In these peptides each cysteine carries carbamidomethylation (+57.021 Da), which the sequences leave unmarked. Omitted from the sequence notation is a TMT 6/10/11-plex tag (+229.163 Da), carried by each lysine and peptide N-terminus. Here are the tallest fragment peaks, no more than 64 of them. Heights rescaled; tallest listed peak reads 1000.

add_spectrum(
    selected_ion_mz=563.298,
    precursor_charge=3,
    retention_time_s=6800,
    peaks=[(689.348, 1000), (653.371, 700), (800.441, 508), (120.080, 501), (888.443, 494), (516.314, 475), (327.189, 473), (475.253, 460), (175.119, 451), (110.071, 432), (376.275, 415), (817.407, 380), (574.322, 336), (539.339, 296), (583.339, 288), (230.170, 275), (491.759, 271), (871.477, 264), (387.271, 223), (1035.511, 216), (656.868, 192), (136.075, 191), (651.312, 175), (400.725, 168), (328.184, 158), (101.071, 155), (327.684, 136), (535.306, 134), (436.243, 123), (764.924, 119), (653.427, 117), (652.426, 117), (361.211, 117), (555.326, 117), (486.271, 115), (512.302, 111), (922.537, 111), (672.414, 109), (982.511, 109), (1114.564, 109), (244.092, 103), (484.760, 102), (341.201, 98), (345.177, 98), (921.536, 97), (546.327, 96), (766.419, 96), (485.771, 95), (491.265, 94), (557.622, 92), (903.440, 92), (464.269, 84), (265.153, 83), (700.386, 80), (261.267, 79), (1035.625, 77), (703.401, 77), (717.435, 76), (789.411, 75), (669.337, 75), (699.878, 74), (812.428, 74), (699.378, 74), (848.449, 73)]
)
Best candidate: MNVDQAFHELVR 99%
Intensity explained: 67%
Cleavages seen: 10 of 11
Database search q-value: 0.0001
Species: Felis catus
Precursor neutral mass: 1686.872 Da
Order not shown by the fragments: L10-V11
Explained peaks: 101.071 immonium Q | 110.071 immonium H | 120.080 immonium F | 175.119 y1 | 230.170 intact tag | 244.092 internal-DQ | 327.189 y5²⁺ | 361.211 b1 | 387.271 y3 | 400.725 y6²⁺ | 436.243 y7²⁺ | 475.253 b2 | 491.265 y8-H2O²⁺ | 491.759 y8-NH3²⁺ | 516.314 y4 | 546.327 a3 | 557.622 prec-NH3³⁺ | 574.322 b3 | 651.312 b9²⁺ | 653.371 y5 | 689.348 b4 | 789.411 a5 | 800.441 y6 | 817.407 b5 | 871.477 y7 | 888.443 b6 | 982.511 y8-NH3 | 1035.511 b7 | 1114.564 y9

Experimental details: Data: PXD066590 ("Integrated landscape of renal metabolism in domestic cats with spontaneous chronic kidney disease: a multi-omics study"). Biological source: Felis catus. Recorded for this sample: material: kidney medulla. Digestion: trypsin. Which instrument? Orbitrap Fusion Lumos.